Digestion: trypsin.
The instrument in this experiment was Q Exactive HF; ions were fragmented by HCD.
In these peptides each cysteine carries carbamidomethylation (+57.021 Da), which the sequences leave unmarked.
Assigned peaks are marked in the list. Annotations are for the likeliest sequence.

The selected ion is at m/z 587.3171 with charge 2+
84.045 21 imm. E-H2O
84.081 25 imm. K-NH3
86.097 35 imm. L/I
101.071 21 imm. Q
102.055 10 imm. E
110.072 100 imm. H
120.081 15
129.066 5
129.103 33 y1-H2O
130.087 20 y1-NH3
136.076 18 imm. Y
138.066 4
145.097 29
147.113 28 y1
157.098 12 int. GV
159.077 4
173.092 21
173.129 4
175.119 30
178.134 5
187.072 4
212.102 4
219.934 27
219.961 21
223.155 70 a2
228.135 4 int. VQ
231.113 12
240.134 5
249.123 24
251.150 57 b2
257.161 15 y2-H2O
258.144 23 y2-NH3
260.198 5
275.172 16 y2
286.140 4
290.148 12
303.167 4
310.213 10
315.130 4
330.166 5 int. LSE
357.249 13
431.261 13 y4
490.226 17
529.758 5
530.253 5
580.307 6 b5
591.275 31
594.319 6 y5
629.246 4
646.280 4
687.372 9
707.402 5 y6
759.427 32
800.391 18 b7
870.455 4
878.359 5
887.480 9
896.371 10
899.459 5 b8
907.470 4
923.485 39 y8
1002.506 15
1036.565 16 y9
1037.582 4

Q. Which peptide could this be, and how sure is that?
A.
* HLSELYGVQK 0.99

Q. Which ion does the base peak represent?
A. It is imm. H at m/z 110.072: the immonium ion of histidine.